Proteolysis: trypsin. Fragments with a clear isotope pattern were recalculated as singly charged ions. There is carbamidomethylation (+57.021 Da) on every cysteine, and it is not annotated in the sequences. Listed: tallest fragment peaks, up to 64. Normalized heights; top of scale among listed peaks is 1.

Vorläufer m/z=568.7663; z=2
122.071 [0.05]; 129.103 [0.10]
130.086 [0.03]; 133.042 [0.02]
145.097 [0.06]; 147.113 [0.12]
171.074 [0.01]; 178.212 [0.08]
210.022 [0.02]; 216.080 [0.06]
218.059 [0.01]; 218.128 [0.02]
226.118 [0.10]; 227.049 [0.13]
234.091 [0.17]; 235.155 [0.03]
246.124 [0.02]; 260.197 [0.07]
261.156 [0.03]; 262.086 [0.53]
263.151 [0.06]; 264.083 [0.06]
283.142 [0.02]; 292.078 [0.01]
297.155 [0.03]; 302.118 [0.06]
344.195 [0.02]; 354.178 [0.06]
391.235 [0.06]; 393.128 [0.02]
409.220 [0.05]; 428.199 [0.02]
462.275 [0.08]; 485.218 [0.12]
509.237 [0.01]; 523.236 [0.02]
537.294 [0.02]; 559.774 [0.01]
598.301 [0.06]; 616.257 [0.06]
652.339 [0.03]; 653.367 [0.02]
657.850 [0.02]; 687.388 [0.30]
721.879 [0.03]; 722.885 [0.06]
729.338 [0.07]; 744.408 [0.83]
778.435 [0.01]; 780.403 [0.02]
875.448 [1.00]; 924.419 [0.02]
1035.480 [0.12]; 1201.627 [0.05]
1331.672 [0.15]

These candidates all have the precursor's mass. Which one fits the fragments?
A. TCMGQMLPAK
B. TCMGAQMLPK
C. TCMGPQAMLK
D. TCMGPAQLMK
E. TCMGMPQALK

C (TCMGPQAMLK).

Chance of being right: 99%
Peak annotations:
129.103 y1-H2O
130.086 y1-NH3
133.042 Imm-C(cam)
147.113 y1
226.118 int PQ
234.091 a2
260.197 y2
262.086 b2
264.083 int CM-CO
283.142 int GPQ
292.078 int CM
297.155 int PQA
344.195 y6++
354.178 int GPQA
391.235 y3
393.128 b3
428.199 int PQAM
462.275 y4
687.388 y6
744.408 y7
875.448 y8
1035.480 y9